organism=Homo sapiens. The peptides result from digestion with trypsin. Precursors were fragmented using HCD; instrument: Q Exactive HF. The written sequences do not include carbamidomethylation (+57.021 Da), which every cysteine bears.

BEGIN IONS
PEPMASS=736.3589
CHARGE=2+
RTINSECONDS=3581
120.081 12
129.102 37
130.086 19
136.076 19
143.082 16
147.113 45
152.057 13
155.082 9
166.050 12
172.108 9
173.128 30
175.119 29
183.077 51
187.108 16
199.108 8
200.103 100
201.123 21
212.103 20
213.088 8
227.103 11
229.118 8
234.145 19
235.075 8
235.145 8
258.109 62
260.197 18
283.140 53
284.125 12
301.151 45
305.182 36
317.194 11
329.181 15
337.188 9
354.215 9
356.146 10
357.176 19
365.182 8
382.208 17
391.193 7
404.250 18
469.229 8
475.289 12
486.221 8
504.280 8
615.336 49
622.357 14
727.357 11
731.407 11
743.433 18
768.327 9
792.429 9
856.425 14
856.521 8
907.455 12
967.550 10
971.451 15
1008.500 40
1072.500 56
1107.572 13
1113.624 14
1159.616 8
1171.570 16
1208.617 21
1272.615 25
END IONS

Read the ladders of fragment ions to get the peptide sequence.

A neutral mass of 1470.703 Da follows from the precursor at m/z 736.3589 with charge 2+.

y ions, from the C-terminus, starting at water plus a proton (19.018):
y1 147.113: +128.095 = K
y2 234.145: +87.032 = S
y3 305.182: +71.037 = A
y4 404.250: +99.068 = V
y5 475.289: +71.039 = A
y6 622.357: +147.068 = F
y8 856.425: +234.068 = tentatively M(+15.99) + S, order unknown
y9 971.451: +115.026 = D
y10 1072.500: +101.049 = T
y11 1171.570: +99.070 = V
y12 1272.615: +101.045 = T
Gap from the last y ion to MH+: 199.10 = tentatively A + Q, order unknown

Beginning at a proton (1.007), read the b ions from the N-terminus:
b2 200.103: +199.096 = tentatively A + Q, order unknown
b3 301.151: +101.048 = T

These singly charged ions give only part of the sequence: (199.096 Da)TVTD(234.068 Da)FAVASK.

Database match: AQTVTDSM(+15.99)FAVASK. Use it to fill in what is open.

199.096 = AQ (calculated 199.096)
234.068 = SM(+15.99) (calculated 234.067)
The whole peptide comes to 1470.702 Da, against 1470.703 measured.

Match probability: 99%
Matched peaks:
| m/z | ion |
|---|---|
| 200.10 | b2+ |
| 1072.50 | y10+ |
| 283.14 | b3-H2O+ |
| 183.08 | b2-NH3+ |
| 147.11 | y1+ |
| 301.15 | b3+ |
| 1008.50 | y10-CH4SO+ |
| 129.10 | y1-H2O+ |
| 305.18 | y3+ |
| 173.13 | int TV-CO |
| 1272.62 | y12+ |
| 1208.62 | y12-CH4SO+ |
| 201.12 | int TV |
| 130.09 | y1-NH3+ |
| 234.15 | y2+ |
| 404.25 | y4+ |
| 382.21 | b4-H2O+ |
| 1171.57 | y11+ |
| 971.45 | y9+ |
| 329.18 | int QTV |
| 856.43 | y8+ |
| 622.36 | y6+ |
| 1107.57 | y11-CH4SO+ |
| 284.13 | b3-NH3+ |
| 120.08 | immonium F |
| 475.29 | y5+ |
| 907.46 | y9-CH4SO+ |
| 727.36 | p-H2O++ |
| 172.11 | a2+ |
| 792.43 | y8-CH4SO+ |
| 235.08 | int SM(+15.99) |
Likely co-fragmented peptide: AADVEQLKPEEIK [z=2] - b2+ 143.08, b3+ 258.11, y2+ 260.20, b4+ 357.18, b5+ 486.22, y5+ 615.34, y6+ 743.43, y7+ 856.52